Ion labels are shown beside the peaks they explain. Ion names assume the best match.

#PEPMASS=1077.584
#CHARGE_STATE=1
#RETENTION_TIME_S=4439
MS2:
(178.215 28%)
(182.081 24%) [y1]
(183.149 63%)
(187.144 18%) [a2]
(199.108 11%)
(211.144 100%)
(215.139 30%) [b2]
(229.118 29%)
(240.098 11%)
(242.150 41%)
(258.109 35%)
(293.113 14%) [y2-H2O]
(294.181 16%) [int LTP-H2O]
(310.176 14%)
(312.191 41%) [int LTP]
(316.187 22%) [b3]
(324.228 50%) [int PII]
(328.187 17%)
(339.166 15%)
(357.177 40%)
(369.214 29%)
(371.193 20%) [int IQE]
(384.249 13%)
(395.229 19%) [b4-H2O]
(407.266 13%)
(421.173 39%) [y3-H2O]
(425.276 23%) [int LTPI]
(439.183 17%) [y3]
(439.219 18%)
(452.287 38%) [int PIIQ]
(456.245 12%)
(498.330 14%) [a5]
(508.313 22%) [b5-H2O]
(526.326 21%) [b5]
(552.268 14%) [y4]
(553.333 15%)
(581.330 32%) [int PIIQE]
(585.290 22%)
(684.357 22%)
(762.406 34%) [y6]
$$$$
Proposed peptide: TLTPIIQEY (0.99)
PTMs: none; Formula: C50H80N10O16; Monoisotopic mass: 1076.5754 Da; Neutral mass: 1076.577 Da

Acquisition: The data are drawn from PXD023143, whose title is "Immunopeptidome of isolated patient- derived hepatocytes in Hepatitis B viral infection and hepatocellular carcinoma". Species sampled: Homo sapiens. Sample details: extract: HLA-I bound peptides (immunoprecipitation). Note that the peptides were measured with no protease digestion. These are HCD spectra acquired on Orbitrap Fusion Lumos.